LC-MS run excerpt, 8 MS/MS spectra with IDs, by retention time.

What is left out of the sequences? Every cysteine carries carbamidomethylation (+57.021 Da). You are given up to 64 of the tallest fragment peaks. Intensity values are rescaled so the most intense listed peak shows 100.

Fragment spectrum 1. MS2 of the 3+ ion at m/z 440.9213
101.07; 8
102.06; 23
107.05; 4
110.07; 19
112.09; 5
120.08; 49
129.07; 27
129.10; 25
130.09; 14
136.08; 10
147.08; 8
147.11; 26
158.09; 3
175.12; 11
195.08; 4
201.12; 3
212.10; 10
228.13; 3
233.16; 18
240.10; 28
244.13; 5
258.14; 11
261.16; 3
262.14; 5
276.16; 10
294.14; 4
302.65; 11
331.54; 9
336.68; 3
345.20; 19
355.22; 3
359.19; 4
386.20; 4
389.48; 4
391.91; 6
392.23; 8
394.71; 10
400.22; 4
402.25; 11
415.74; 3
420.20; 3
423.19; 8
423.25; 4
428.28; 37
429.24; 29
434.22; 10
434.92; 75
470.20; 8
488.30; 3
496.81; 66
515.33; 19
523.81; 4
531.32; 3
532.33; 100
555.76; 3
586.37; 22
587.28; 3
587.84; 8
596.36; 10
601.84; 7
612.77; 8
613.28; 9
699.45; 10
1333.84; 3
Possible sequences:
1) EQAHRIALNLR: confident, 99%
PTMs: none | Theoretical neutral mass: 1319.7422 Da | Intensity explained: 57% | Taxon: Homo sapiens
Labelled peaks:
- y1 +R, 175.12
- y3 +NL, 402.25
- y4 +L, 515.33
- y5 +A, 586.37
- y6 +I, 699.45
- y7++ +R, 428.28
- y8++ +H, 496.81
- y8+++, 331.54
- y9++ +A, 532.33
- y9+++, 355.22
- y10++ +Q, 596.36
- y1-NH3, 158.09
- y8-NH3++, 488.30
- y9-NH3++, 523.81
- y10-NH3++, 587.84
- b2-H2O, 240.10
- b5-H2O++, 302.65
- b6-H2O++, 359.19
- b7-H2O++, 394.71
- a1, 102.06
- parent-H2O+++, 434.92
- int(LN), 228.13
- Q immonium, 101.07
- H immonium, 110.07
- R-NH3 immonium, 112.09

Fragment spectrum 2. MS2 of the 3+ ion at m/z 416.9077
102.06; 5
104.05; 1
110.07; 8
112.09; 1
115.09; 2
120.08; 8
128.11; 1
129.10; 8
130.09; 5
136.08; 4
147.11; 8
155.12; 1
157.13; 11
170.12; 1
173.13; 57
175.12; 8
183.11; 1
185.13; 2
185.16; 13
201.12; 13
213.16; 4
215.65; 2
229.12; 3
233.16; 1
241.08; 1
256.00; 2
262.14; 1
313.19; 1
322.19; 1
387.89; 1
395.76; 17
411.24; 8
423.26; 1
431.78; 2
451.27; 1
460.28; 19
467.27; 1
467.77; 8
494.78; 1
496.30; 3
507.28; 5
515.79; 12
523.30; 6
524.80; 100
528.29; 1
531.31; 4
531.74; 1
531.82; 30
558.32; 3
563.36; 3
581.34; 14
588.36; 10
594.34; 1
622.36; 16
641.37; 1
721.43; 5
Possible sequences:
1) SLEEARKIFR: confident, 99%
PTMs: none | Theoretical neutral mass: 1247.6986 Da | Intensity explained: 59%
Labelled peaks:
- y1 +R, 175.12
- y2 +F, 322.19
- y4 +KI, 563.36
- y6++ +AR, 395.76
- y7++ +E, 460.28
- y8++ +E, 524.80
- y9++ +L, 581.34
- b2 +SL, 201.12
- y7-H2O++, 451.27
- y8-H2O++, 515.79
- b2-H2O, 183.11
- a2, 173.13
- parent-NH3+++, 411.24
- E immonium, 102.06
- R-NH3 immonium, 112.09
- F immonium, 120.08

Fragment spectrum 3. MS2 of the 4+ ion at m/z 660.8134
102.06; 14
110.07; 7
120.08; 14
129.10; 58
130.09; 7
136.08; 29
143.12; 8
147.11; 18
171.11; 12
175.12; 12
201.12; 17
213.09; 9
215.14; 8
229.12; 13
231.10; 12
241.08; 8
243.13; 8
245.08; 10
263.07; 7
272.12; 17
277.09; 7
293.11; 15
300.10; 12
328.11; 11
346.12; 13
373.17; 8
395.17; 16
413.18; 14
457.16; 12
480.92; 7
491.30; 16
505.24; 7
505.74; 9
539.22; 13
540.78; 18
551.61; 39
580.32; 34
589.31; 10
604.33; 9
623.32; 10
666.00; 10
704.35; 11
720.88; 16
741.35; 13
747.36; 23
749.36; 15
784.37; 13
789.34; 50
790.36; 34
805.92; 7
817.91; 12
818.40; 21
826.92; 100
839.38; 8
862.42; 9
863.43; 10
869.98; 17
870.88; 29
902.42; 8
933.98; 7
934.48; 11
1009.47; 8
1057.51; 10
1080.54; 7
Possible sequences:
1) GDVEEDETIPDSEQDIRPRFHR: probable, 90%
PTMs: none | Theoretical neutral mass: 2639.2212 Da | Intensity explained: 36% | Taxon: Homo sapiens
Labelled peaks:
- y1 +R, 175.12
- y7++, 491.30
- y11++, 720.88
- y11+++, 480.92
- y13++ +PD, 826.92
- y13+++, 551.61
- y14+++ +I, 589.31
- y15++ +T, 933.98
- y16+++ +E, 666.00
- y17+++ +D, 704.35
- y18+++ +E, 747.36
- b3 +GDV, 272.12
- y13-H2O++, 817.91
- y13-NH3++, 818.40
- int(DET-H2O), 328.11
- int(DET), 346.12
- E immonium, 102.06
- H immonium, 110.07
- F immonium, 120.08
- y15++ isotope, 934.48

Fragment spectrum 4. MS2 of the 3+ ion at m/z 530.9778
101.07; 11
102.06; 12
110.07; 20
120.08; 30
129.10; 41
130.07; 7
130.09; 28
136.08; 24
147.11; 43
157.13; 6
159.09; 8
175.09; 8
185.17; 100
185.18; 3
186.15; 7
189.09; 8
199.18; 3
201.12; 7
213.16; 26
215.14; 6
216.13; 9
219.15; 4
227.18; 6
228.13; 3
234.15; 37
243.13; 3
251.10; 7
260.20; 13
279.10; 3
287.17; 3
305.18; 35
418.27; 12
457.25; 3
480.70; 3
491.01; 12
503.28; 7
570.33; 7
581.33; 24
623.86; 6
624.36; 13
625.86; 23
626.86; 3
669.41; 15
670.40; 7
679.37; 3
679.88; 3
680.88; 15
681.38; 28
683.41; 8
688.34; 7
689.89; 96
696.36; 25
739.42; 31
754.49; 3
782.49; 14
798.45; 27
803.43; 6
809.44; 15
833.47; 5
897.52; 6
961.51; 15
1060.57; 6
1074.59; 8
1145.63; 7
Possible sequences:
1) LVQTRAILN[Deamidated]YIASK: confident, 99%
PTMs: deamidation on N9 | Theoretical neutral mass: 1589.9141 Da | Intensity explained: 71%
Labelled peaks:
- y1 +K, 147.11
- y2 +S, 234.15
- y3 +A, 305.18
- y4 +I, 418.27
- y5 +Y, 581.33
- y6 +N[Deamidated], 696.36
- y7 +L, 809.44
- y11++, 625.86
- y12++ +Q, 689.89
- y13++ +V, 739.42
- b2 +LV, 213.16
- b6, 669.41
- b7 +I, 782.49
- y1-H2O, 129.10
- y1-NH3, 130.09
- y2-H2O, 216.13
- y3-H2O, 287.17
- y4-NH3++, 201.12
- y12-H2O++, 680.88
- y12-NH3++, 681.38
- b12-H2O++, 670.40
- a2, 185.17
- a7, 754.49
- int(IL-CO), 199.18
- int(IL), 227.18
- int(VQ), 228.13
- int(N[Deamidated]Y-CO), 251.10
- int(N[Deamidated]Y), 279.10
- int(QTRA), 457.25
- Q immonium, 101.07
- Y immonium, 136.08

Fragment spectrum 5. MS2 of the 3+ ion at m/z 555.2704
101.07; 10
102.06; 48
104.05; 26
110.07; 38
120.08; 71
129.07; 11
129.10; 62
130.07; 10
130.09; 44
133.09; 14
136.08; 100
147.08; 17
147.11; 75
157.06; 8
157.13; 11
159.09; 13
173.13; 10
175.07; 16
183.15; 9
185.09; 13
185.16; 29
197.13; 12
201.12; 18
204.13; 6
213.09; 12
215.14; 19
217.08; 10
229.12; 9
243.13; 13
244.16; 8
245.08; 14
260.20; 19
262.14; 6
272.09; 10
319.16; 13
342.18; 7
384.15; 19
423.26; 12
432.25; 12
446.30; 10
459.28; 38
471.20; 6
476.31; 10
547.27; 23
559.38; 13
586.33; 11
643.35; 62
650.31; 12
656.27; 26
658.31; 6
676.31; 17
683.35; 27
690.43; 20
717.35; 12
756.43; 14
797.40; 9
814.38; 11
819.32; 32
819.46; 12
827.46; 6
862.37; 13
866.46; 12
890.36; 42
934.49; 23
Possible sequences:
1) ETGDRN[Deamidated]YAIGYYLK: confident, 99%
PTMs: deamidation on N6 | Theoretical neutral mass: 1662.7890 Da | Intensity explained: 44% | Taxon: Homo sapiens
Labelled peaks:
- y1 +K, 147.11
- y2 +L, 260.20
- y3 +Y, 423.26
- y4 +Y, 586.33
- y5 +G, 643.35
- y6 +I, 756.43
- y7 +A, 827.46
- y12++, 717.35
- y1-H2O, 129.10
- y1-NH3, 130.09
- b2-H2O, 213.09
- b6-H2O, 656.27
- b7-H2O, 819.32
- b8-H2O, 890.36
- a1, 102.06
- Y immonium, 136.08

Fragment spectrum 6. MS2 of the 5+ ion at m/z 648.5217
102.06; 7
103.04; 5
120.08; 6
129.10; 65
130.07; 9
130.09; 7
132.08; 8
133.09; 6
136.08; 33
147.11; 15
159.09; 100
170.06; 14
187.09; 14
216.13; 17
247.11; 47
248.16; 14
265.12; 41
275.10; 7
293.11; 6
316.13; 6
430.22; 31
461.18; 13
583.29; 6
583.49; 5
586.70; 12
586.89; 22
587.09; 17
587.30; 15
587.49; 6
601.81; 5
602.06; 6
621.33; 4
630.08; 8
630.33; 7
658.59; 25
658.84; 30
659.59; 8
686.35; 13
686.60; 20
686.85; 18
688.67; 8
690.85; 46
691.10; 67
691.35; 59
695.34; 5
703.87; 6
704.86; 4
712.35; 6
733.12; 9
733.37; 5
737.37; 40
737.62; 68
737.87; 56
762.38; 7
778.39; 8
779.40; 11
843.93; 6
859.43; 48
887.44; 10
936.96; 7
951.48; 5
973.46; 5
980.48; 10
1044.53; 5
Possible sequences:
1) EYWENLRIASGRPYNPSMSKPDGWGVTK: probable, 90%
PTMs: none | Theoretical neutral mass: 3237.5666 Da | Intensity explained: 36% | Taxon: Homo sapiens
Labelled peaks:
- y1 +K, 147.11
- y2 +T, 248.16
- y7, 762.38
- y8 +P, 859.43
- y8++, 430.22
- y13++, 695.34
- y19+++, 688.67
- y20+++ +A, 712.35
- b2 +EY, 293.11
- y1-H2O, 129.10
- y1-NH3, 130.09
- y18-NH3++, 980.48
- b2-H2O, 275.10
- b3-H2O, 461.18
- b7-H2O, 973.46
- b13-NH3++, 778.39
- a1, 102.06
- a2, 265.12
- Y immonium, 136.08
- W immonium, 159.09

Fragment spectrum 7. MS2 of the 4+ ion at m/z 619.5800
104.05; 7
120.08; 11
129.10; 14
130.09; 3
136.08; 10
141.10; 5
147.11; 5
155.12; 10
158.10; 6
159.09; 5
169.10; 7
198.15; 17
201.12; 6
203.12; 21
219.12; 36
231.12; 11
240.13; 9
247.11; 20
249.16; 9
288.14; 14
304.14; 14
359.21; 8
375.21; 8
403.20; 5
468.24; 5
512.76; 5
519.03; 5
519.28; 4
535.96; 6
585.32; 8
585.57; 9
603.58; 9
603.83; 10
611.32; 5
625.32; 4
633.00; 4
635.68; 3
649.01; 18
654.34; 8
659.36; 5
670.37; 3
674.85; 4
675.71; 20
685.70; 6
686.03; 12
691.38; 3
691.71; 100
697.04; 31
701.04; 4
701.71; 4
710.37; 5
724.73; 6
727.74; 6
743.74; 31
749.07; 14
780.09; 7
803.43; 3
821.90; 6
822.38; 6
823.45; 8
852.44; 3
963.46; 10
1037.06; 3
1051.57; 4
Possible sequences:
1) M[Oxidation]VGVPAALDMMLTGRSIRADRAK: probable, 90%
PTMs: oxidation on M1 | Theoretical neutral mass: 2474.2920 Da | Intensity explained: 46% | Taxon: Homo sapiens
Labelled peaks:
- y1 +K, 147.11
- y14++, 803.43
- y14+++, 535.96
- y17+++ +ALD, 635.68
- y18+++ +A, 659.36
- y19++ +P, 1037.06
- y19+++, 691.71
- y20+++ +V, 724.73
- y21+++ +G, 743.74
- b2 +M[Oxidation]V, 247.11
- b3 +G, 304.14
- b4 +V, 403.20
- y1-H2O, 129.10
- y1-NH3, 130.09
- y2-NH3, 201.12
- b3-CH4SO, 240.13
- a2, 219.12
- a4, 375.21
- parent-CH4SO++++, 603.58
- int(PAALD), 468.24
- M immonium, 104.05
- parent-CH4SO++++ isotope, 603.83

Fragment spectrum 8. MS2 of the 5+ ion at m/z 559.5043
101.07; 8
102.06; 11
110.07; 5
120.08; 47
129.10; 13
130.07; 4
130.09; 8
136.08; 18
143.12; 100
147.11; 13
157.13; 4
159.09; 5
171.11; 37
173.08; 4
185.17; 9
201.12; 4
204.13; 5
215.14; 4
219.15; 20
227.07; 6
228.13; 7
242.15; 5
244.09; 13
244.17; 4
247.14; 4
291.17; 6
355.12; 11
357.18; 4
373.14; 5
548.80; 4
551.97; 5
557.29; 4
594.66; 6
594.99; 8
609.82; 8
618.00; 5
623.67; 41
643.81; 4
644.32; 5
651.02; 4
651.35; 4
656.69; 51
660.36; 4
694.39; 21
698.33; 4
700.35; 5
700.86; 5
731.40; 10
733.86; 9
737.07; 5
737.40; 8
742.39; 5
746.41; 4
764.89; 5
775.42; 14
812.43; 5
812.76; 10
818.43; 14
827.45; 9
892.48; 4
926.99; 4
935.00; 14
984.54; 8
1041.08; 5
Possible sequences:
1) AVGLEDQIVSQGIPMRARMIHSLSGK: confident, 99%
PTMs: none | Theoretical neutral mass: 2792.4789 Da | Intensity explained: 65% | Taxon: Homo sapiens
Labelled peaks:
- y1 +K, 147.11
- y2 +G, 204.13
- y3 +S, 291.17
- y15++, 827.45
- y16+++ +Q, 594.66
- y17++ +S, 935.00
- y17+++, 623.67
- y18++ +V, 984.54
- y18+++, 656.69
- y19++ +I, 1041.08
- y19+++, 694.39
- y20+++ +Q, 737.07
- y21+++ +D, 775.42
- y22+++ +E, 818.43
- b2 +AV, 171.11
- b3 +G, 228.13
- y1-H2O, 129.10
- y1-NH3, 130.09
- a2, 143.12
- int(SL), 201.12
- int(QI), 242.15
- int(DQ), 244.09
- int(EDQ-H2O), 355.12
- int(DQI), 357.18
- int(EDQ), 373.14
- Q immonium, 101.07
- E immonium, 102.06
- H immonium, 110.07
- y16+++ isotope, 594.99
- y20+++ isotope, 737.40

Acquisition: Sample source (organism): Homo sapiens. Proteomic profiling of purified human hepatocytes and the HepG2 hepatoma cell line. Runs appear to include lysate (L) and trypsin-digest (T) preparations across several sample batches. Sample conditions: method: Q Exactive, LC-MS/MS. The digest was prepared with trypsin. Peptide fragmentation: HCD.